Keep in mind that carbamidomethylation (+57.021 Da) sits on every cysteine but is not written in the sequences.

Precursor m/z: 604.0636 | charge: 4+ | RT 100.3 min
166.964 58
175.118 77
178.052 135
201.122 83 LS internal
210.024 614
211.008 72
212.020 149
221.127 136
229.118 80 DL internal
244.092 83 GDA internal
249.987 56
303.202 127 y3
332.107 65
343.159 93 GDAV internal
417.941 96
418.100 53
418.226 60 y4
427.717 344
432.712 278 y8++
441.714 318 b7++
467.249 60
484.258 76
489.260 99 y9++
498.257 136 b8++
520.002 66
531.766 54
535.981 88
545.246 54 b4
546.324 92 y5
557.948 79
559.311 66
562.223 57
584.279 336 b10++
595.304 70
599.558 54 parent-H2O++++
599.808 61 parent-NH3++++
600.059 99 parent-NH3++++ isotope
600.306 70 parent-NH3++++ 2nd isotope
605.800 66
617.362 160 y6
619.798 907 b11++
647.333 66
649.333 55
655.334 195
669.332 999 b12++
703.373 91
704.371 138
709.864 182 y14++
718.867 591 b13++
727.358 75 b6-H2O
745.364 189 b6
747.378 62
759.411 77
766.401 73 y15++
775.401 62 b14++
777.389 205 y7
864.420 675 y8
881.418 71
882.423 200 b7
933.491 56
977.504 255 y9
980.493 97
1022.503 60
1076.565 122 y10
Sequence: ICRDLSHIGDAVVISCAKDGVK (prob. 99%)
PTMs: only the fixed ones | Calculated monoisotopic mass: 2412.2253 Da | Mass error: -0.0 ppm | Share of listed intensity explained: 66% | Cleavages seen: 14 of 21 | Protein: Proliferating cell nuclear antigen (PCNA, P12004) | Location: 147-168

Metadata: Species in the dataset: Homo sapiens and Mus musculus. Proteolysis was carried out with trypsin. Acquisition instrument: Q Exactive.